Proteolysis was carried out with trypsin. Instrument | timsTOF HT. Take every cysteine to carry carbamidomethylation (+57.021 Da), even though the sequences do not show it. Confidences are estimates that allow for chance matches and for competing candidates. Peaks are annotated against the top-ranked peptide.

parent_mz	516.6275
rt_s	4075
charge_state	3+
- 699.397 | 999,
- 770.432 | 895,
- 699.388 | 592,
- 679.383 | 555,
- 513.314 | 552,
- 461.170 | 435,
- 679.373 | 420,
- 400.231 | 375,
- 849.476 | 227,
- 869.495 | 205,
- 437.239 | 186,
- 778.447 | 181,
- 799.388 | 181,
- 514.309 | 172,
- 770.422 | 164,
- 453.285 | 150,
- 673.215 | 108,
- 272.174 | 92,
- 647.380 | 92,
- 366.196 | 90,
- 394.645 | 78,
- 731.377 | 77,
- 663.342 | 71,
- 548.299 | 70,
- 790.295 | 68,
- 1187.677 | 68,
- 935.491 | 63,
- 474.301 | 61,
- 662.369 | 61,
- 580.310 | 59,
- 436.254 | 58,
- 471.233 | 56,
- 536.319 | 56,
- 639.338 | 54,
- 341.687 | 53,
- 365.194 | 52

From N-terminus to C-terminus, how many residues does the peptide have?
It has 13 residues.

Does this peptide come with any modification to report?
No modification to report.

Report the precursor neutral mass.
1546.861 Da = 3 × (m/z − 1.00728).

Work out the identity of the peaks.
y2 = 272.174; y3 = 400.231; y4 = 513.314; y5 = 699.397; y6 = 770.432; y7 = 869.495; y9(2+) = 548.299; b4 = 453.285; b6 = 679.373; b7 = 778.447; b8 = 849.476; y5-NH3(2+) = 341.687; b4-NH3 = 436.254; int(PLPE) = 437.239

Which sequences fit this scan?
NKPLPEVAWLQPR
Certainty: confident, 99%

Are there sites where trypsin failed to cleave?
Count: 0.